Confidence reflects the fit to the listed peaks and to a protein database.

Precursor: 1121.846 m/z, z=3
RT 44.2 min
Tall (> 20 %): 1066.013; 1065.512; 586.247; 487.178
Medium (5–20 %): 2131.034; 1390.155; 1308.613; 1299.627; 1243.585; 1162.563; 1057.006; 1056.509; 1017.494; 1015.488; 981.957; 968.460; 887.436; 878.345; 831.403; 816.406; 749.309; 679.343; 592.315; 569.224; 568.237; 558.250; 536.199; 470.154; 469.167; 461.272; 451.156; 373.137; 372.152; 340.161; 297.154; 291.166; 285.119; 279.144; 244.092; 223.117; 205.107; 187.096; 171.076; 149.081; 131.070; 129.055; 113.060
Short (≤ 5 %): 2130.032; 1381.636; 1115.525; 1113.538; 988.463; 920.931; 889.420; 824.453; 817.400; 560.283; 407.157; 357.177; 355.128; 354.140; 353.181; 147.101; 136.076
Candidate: (+26.02)-SGNSDVYENEIPGGQYTNLHFQAHSMGLGSK
Conf.: very likely, 85%
Other contenders: none of these (long shot, 15%)
Modifications: an acetaldehyde adduct on the N-terminus | Calculated mass: 3362.5262 Da | Share of listed intensity explained: 75% | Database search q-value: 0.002 | Source protein: Pyruvate carboxylase, mitochondrial (PC, P11498)
Ions assigned:
ion	m/z
imm(Y)	136.076
b2	171.076
int(EN)	244.092
b3	285.119
y3	291.166
int(PGGQ)	340.161
b4-H2O	354.140
b4-NH3	355.128
int(NEI)	357.177
b4	372.152
int(ENE)	373.137
int(YEN)	407.157
y5	461.272
b5-H2O	469.167
b5-NH3	470.154
b5	487.178
int(YENE)	536.199
a6	558.250
b6-H2O	568.237
b6-NH3	569.224
b6	586.247
y6	592.315
y7	679.343
b7	749.309
y8	816.406
b8	878.345
y9	887.436
y18^2	988.463
y10	1015.488
y20-H2O^2	1056.509
y20-NH3^2	1057.006
y20^2	1065.512
y20^2 isotope	1066.013
y21-NH3^2	1113.538
y11	1162.563
y23^2	1243.585
y12	1299.627
y20	2130.032
y20 isotope	2131.034

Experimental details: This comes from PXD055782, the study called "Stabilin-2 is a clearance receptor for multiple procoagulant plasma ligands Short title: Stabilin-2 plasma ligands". Species: Homo sapiens. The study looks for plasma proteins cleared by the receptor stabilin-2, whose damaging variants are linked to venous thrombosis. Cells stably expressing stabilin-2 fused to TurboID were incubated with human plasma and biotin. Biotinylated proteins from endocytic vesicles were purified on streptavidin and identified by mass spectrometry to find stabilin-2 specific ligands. The sample: material: cultured cells incubated with human plasma; treatment: human plasma and biotin (TurboID proximity labeling); extract: streptavidin pull-down of biotinylated proteins. The protein sample was treated with trypsin for digestion. Instrument used: Q Exactive. Fragmentation used: HCD.